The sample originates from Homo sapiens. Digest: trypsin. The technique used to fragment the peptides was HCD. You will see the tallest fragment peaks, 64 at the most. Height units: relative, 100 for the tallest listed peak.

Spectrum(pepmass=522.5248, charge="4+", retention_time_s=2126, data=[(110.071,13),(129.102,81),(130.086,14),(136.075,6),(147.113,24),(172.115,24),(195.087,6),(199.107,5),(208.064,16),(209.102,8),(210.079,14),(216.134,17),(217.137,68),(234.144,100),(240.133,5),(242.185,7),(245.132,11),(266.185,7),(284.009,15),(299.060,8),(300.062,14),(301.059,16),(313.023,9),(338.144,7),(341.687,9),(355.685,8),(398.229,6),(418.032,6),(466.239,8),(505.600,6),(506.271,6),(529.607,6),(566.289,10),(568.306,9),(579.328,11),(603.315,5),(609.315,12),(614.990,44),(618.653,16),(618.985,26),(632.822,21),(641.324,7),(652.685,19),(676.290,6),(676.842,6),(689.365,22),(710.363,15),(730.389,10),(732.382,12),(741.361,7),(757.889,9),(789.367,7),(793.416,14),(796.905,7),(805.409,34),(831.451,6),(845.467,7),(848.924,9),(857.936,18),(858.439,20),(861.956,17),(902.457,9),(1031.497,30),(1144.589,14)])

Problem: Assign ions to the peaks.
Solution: 110.071 immonium H; 129.102 y1-H2O; 130.086 y1-NH3; 147.113 y1; 209.102 internal-AH; 216.134 y2-H2O; 217.137 a2; 234.144 y2; 242.185 internal-LK; 245.132 b2; 338.144 internal-EAH; 355.685 b6^2+; 466.239 internal-KEAH; 505.600 y13^3+; 568.306 y10^2+; 614.990 y16^3+; 618.653 b16^3+; 618.985 b16^3+ iso1; 632.822 y11^2+; 652.685 y17^3+; 689.365 y12^2+; 710.363 b6; 757.889 y13^2+; 793.416 y14^2+; 848.924 y15-H2O^2+; 857.936 y15^2+; 858.439 y15^2+ iso1

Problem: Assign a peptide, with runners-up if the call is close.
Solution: MLKEAHIELLRDSTTDSK, very strong

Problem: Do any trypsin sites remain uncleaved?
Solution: 2 in total, after K3 and R11.

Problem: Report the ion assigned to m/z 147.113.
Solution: The ion y1 gives the peak at m/z 147.113; it corresponds to the last residue (K), charge 1+.

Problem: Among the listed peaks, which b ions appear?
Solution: b2, b6 and b16.